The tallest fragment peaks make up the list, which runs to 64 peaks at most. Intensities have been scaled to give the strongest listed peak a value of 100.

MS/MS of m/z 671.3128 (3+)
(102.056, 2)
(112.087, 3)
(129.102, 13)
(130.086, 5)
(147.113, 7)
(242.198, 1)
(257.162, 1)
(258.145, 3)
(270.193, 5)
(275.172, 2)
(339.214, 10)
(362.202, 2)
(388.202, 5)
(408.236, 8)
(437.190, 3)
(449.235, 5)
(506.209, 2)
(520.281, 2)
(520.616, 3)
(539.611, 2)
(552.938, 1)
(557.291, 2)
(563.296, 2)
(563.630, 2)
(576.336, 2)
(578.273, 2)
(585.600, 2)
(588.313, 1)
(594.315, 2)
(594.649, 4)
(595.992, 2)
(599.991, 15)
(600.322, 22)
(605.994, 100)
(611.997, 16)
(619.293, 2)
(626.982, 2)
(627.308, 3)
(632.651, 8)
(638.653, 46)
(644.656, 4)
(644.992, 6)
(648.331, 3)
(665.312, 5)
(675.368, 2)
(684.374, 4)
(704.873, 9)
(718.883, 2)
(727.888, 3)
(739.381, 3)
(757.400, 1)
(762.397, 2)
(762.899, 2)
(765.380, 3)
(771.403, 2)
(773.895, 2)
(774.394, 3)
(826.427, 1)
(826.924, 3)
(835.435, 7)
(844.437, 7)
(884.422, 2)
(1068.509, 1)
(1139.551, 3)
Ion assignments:
- 102.06: immonium E
- 112.09: immonium R-NH3
- 129.10: y1-H2O
- 130.09: y1-NH3
- 147.11: y1
- 242.20: a2
- 257.16: y2-H2O
- 258.15: y2-NH3
- 270.19: b2
- 275.17: y2
- 339.21: b3-H3PO4
- 362.20: y3
- 388.20: b6-H3PO4++
- 437.19: b3
- 449.24: y4
- 506.21: b4-H3PO4
- 578.27: y5
- 619.29: b5-H3PO4
- 638.65: parent-H3PO4+++
- 648.33: y12++
- 665.31: y6
- 704.87: y13++
- 739.38: y14-H3PO4++
- 884.42: b16-H3PO4++
- 1068.51: y10
- 1139.55: y11
Candidate sequences:
* RLS(ph)S(ph)LRASTSKSESSQK 0.99
Explained intensity: 36%; Cleavages seen: 12 of 16; From protein: Small ribosomal subunit protein eS6 (RPS6, P62753); Location: 233-249; Precursor neutral mass: 2010.917 Da

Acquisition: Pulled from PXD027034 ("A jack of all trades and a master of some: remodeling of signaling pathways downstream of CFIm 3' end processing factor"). The specimen is from Homo sapiens. Sample details: material: cultured cells (cell line). Measured on Q Exactive HF.